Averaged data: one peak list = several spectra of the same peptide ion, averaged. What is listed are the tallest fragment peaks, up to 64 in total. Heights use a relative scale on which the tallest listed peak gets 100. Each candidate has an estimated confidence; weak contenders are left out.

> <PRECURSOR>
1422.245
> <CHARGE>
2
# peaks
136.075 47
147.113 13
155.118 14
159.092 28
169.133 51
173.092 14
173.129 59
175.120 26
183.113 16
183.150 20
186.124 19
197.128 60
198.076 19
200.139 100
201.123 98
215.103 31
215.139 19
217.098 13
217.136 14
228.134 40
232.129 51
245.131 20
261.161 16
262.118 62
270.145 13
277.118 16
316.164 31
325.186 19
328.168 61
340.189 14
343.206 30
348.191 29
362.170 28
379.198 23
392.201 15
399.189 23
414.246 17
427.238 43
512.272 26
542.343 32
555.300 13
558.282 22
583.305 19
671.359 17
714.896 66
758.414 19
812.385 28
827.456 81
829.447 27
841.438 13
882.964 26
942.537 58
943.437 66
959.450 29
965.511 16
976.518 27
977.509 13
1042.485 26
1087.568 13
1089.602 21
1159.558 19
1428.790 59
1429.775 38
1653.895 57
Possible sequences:
#1 NLPVMVM[Oxidation]LFEPQPLELFATDKAPAR, moderate, 70%
#2 NLPVM[Oxidation]VMLFEPQPLELFATDKAPAR, very low, 25%
The site of the modification is ambiguous.
Assigned peaks (first sequence): a2 = 200.139, y15++ = 827.456, y13++ = 714.896, internal PVM = 328.168, y13 = 1428.790, y15 = 1653.895, internal PVMV = 427.238, b2 = 228.134, y13 isotope = 1429.775, y5 = 542.343, y3 = 343.206, y8 = 829.447, y9 = 976.518, y1 = 175.120, y16-H2O++ = 882.964, y10 = 1089.602, y7 = 758.414, b3 = 325.186, y4 = 414.246, y17++ = 965.511, internal PLE = 340.189, y9 isotope = 977.509, b5 = 555.300

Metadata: Sample species: Escherichia coli. The data were collected using HCD fragmentation.